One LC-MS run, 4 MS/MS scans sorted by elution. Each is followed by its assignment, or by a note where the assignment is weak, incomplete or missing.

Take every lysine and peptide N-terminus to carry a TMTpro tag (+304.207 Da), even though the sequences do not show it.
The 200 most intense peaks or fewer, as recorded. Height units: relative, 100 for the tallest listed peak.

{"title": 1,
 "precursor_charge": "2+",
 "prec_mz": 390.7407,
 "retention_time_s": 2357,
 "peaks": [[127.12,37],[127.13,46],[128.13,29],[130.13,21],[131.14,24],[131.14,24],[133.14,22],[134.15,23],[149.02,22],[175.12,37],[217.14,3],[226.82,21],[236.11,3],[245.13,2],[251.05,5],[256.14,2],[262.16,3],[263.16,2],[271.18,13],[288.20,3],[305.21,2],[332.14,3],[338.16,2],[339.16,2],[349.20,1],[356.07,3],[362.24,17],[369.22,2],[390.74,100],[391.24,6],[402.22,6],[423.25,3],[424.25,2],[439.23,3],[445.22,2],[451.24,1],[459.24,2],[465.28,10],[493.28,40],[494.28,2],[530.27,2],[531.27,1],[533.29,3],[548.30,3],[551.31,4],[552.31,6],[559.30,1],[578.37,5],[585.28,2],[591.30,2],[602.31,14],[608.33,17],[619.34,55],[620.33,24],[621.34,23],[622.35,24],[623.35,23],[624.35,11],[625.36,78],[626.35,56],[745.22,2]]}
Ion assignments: none made
ID: no reliable match
Measured neutral mass: 779.467 Da

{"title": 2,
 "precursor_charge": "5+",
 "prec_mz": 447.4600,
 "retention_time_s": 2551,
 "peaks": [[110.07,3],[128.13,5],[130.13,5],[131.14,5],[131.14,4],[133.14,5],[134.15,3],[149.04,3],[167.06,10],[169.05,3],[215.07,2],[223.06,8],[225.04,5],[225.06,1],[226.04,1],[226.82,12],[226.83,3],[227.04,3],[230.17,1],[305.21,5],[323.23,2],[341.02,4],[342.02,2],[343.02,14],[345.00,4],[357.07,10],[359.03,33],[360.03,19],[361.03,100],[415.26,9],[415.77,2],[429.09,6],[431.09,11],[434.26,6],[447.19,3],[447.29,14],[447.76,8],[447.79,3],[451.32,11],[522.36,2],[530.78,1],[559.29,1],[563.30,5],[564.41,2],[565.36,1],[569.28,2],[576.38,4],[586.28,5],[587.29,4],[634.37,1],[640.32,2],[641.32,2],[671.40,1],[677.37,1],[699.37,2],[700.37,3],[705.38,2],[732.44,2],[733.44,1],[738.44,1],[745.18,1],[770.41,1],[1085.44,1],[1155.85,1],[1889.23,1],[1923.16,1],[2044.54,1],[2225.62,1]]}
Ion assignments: none made
ID: none found
Measured neutral mass: 2232.264 Da

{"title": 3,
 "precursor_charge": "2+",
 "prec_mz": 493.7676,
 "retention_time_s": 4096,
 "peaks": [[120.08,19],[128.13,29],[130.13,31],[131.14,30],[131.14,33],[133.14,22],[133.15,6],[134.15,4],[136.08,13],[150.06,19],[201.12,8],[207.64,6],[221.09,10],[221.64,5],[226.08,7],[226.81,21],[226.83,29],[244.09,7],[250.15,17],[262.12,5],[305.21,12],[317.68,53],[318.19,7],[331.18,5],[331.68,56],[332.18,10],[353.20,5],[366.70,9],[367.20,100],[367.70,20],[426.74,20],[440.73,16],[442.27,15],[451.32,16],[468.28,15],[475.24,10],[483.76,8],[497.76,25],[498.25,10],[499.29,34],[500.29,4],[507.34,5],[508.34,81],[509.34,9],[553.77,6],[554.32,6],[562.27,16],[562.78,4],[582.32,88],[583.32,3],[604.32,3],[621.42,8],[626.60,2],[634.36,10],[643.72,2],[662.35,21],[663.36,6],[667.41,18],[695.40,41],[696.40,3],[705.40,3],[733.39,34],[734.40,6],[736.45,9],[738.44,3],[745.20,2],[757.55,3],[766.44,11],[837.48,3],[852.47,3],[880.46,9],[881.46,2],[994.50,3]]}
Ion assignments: none made
ID: none found
Measured neutral mass: 985.521 Da
Several fragments fit a peptide of similar m/z: HGYAFNELDLGK (4+, m/z 493.78): y1 = 451.32, b2 = 499.29, y2 = 508.34, y3 = 621.42, b3 = 662.35, b4 = 733.39, y4 = 736.45, b5 = 880.46, b6 = 994.50

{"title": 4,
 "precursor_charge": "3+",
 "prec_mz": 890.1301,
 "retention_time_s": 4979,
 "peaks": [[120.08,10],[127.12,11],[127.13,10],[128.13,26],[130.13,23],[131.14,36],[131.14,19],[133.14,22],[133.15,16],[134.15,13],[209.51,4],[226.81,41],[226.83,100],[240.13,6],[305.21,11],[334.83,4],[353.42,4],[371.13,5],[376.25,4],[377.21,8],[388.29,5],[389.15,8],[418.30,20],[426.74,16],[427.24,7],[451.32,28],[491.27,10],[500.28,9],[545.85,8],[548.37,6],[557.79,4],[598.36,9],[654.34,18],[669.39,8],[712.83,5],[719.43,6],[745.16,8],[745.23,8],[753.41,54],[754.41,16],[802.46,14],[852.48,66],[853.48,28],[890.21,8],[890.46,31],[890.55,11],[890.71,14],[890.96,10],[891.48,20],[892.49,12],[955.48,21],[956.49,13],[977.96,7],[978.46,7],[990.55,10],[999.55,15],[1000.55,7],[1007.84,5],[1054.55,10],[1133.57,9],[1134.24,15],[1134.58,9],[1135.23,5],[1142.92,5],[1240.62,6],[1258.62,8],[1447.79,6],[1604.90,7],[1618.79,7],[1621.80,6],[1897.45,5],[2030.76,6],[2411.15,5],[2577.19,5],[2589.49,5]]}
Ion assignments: none made
ID: unassigned
Measured neutral mass: 2667.368 Da

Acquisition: Biological source: Bdellovibrio bacteriovorus HD100. Sample conditions: strain: HD100 and K-12 MG1655; material: cell pellet; genotype: wild type; medium: Ca/HEPES buffer. Proteins were proteolysed with trypsin. The spectra were recorded on Orbitrap Fusion Lumos.